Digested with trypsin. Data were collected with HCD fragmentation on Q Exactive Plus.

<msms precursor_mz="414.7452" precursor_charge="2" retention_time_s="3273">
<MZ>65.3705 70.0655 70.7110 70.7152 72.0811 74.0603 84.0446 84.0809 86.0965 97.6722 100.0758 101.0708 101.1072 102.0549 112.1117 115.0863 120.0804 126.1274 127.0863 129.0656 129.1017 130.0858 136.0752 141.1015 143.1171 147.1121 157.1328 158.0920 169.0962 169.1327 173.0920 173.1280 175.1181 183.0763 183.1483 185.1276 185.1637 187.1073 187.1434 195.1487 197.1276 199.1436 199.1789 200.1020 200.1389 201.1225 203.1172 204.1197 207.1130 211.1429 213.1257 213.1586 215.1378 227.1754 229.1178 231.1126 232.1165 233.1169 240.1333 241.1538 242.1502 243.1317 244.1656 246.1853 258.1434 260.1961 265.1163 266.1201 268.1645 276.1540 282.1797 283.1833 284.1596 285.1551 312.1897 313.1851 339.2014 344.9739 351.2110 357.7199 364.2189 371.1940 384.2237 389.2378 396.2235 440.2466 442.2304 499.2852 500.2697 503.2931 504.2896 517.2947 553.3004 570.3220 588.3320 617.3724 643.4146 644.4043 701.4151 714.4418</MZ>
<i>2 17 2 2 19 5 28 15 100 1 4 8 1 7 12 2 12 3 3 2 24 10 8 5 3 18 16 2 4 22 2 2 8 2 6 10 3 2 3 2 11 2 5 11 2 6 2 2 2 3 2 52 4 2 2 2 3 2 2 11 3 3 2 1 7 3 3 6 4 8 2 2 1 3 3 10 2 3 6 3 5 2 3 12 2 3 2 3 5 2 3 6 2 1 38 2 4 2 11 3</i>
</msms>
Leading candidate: [Delta:H(2)C(2)]-TLAQLEK [probable]
Calculated monoisotopic mass: 827.4753 Da | Precursor error: +0.7 ppm | Explained intensity: 63% | Backbone bonds with an ion: 6 of 6 | Taxon: Homo sapiens | Neutral mass: 827.476 Da
Annotation: 74.0603: imm T, 84.0446: imm E-H2O, 84.0809: imm K-NH3, 86.0965: imm L/I, 100.0758: a1, 101.0708: imm Q, 101.1072: imm K, 102.0549: imm E, 129.1017: y1-H2O, 130.0858: y1-NH3, 147.1121: y1, 157.1328: internal-LA-CO, 185.1276: internal-LA, 200.1020: internal-AQ, 213.1586: a2, 215.1378: internal-LE-CO, 241.1538: b2, 242.1502: internal-QL, 243.1317: internal-LE, 258.1434: y2-H2O, 276.1540: y2, 312.1897: b3, 313.1851: internal-LAQ, 351.2110: y6^2, 389.2378: y3, 440.2466: b4, 442.2304: internal-AQLE, 499.2852: y4-H2O, 500.2697: y4-NH3, 517.2947: y4, 570.3220: y5-H2O, 588.3320: y5, 701.4151: y6